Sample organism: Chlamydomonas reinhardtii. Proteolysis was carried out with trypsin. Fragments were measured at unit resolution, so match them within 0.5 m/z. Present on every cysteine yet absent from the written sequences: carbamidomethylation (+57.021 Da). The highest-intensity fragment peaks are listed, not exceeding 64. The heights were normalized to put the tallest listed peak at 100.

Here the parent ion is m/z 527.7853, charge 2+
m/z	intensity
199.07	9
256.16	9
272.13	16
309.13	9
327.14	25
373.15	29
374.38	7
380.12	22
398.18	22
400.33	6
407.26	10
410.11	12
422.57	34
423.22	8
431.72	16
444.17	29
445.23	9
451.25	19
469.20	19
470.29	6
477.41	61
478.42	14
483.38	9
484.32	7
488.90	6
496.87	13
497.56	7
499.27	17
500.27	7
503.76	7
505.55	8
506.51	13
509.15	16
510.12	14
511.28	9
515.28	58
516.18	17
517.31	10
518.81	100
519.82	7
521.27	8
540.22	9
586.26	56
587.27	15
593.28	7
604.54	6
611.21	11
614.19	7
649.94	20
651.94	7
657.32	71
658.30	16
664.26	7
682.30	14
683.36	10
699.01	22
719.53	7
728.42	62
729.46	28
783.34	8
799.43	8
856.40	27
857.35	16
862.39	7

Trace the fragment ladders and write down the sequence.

The neutral mass calculated from the precursor m/z 527.7853 and charge 2+ is 1053.556 Da.

Starting from water plus a proton (19.018), the y series reads from the C-terminus:
y2 272.13: +253.11 = a gap (could be P + R, in either order)
y3 373.15: +101.02 = T
y4 444.17: +71.02 = A
y5 515.28: +71.11 = A
y6 586.26: +70.98 = A
y7 657.32: +71.06 = A
y8 728.42: +71.10 = A
y9 799.43: +71.01 = A
y10 856.40: +56.97 = G
Last y -> MH+ (whole peptide): 198.16 = a gap (could be P + T, or V + V, in either order)

b-ion ladder, read starting at the N-terminus, from a single proton (1.007):
b2 199.07: +198.06 = a gap (could be P + T, or V + V, in either order)
b3 256.16: +57.09 = G
b4 327.14: +70.98 = A
b5 398.18: +71.04 = A
b6 469.20: +71.02 = A
b7 540.22: +71.02 = A
b8 611.21: +70.99 = A
b9 682.30: +71.09 = A
b10 783.34: +101.04 = T
Spacing between the final b ion and MH+ minus water: 253.21 = a gap (could be P + R, in either order)

The steps fix <gap 198.06>GAAAAAAT<gap 253.11>, where a mass stands for residues that they leave open.

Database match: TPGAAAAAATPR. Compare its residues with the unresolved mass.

The gap of 198.06 is TP, calculated 198.100.
The gap of 253.11 is PR, calculated 253.154.
Whole peptide: calculated 1053.557 Da, measured 1053.556.

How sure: 99%
Annotated peaks: 272.13 -> y2 +PR; 373.15 -> y3 +T; 444.17 -> y4 +A; 515.28 -> y5 +A; 586.26 -> y6 +A; 657.32 -> y7 +A; 728.42 -> y8 +A; 799.43 -> y9 +A; 400.33 -> y9²⁺; 856.40 -> y10 +G; 477.41 -> y11²⁺ +P; 199.07 -> b2 +TP; 256.16 -> b3 +G; 327.14 -> b4 +A; 398.18 -> b5 +A; 469.20 -> b6 +A; 540.22 -> b7 +A; 611.21 -> b8 +A; 682.30 -> b9 +A; 783.34 -> b10 +T; 309.13 -> b4-H2O; 380.12 -> b5-H2O; 451.25 -> b6-H2O; 593.28 -> b8-H2O; 664.26 -> b9-H2O; 862.39 -> b11-H2O; 518.81 -> parent-H2O²⁺; 445.23 -> y4 13C; 470.29 -> b6 13C; 516.18 -> y5 13C; 587.27 -> y6 13C; 658.30 -> y7 13C; 729.46 -> y8 13C; 857.35 -> y10 13C